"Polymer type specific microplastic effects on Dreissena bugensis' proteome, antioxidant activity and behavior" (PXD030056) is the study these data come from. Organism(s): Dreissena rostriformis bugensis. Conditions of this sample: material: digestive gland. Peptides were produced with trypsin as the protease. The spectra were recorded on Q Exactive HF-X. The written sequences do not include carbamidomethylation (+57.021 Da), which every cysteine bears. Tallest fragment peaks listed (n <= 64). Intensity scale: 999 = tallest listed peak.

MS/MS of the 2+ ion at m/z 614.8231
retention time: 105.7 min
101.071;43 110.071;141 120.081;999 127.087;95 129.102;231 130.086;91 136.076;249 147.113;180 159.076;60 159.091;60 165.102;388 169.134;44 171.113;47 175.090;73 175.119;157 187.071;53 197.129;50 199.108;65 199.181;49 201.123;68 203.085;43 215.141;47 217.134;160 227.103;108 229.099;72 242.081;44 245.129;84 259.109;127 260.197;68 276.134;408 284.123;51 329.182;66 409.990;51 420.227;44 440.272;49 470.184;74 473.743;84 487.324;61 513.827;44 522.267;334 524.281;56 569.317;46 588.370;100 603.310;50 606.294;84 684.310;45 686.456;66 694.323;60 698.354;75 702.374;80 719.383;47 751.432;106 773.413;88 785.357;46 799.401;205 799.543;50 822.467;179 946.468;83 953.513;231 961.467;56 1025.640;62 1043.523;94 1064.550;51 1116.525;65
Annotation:
101.071	imm. Q
120.081	imm. F
129.102	y1-H2O
130.086	y1-NH3
136.076	imm. Y
147.113	y1
259.109	b2-NH3
260.197	y2
276.134	b2
329.182	internal-TNL
487.324	y4
588.370	y5
751.432	y6
822.467	y7
953.513	y8
1064.550	y9-NH3
ID: FQMAYTNLLK (confident)
Modifications: none
Elemental formula: C57H89N13O15S
Calculated mass: 1227.6322 Da
Explained intensity: 44%
From protein: Signal recognition particle 14 kDa protein (DPMN_086559, A0A9D4KS39)
Neutral mass: 1227.632 Da
Residues the ladder does not order: F1-Q2, N7-L8
Apparently also in the isolation window: HSMNPFDEIAVEEAVR, 3+, precursor 615.29. Ions: y1 175.119, b4 470.184, y5 603.310, y6 702.374, y7 773.413